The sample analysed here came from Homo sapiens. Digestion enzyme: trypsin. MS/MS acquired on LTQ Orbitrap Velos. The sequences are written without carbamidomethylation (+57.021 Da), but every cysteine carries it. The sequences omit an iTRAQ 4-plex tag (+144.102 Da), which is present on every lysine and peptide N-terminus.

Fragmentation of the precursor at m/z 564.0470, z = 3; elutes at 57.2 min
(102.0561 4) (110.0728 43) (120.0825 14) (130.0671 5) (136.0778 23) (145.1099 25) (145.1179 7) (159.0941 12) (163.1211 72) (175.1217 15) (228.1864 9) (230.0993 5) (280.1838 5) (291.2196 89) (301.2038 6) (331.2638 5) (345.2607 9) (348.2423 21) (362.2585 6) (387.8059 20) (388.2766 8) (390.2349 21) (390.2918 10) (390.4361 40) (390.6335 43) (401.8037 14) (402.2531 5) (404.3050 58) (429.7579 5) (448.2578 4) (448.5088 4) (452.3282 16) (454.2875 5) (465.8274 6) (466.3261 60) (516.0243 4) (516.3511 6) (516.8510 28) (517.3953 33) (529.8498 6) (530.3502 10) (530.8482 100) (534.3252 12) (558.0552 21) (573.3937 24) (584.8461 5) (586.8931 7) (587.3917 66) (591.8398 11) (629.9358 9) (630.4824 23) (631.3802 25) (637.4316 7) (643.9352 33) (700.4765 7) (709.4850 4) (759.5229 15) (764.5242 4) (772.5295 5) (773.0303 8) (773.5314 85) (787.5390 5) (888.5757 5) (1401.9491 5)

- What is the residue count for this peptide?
  9 residues long.

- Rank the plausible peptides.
  KKLEELLIK
Match confidence: firm, 99%

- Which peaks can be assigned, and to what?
  imm E (102.0561) | cleaved tag (145.1099) | y(1) (291.2196) | b(2)^2 (345.2607) | b(3)^2 (401.8037) | y(2) (404.3050) | b(4)^2 (466.3261) | y(3) (517.3953) | b(5)^2 (530.8482) | precursor-H2O^3 (558.0552) | b(6)^2 (587.3917) | y(4) (630.4824) | y(8)^2 (637.4316) | b(7)^2 (643.9352) | b(8)^2 (700.4765) | y(5) (759.5229)

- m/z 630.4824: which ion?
  m/z 630.4824 is assigned as y(4), that is, the last 4 residues (LLIK), charge 1+.

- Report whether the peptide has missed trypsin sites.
  No cut occurred after K1 and K2, so the count is 2.

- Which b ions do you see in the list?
  b2, b3, b4, b5, b6, b7 and b8.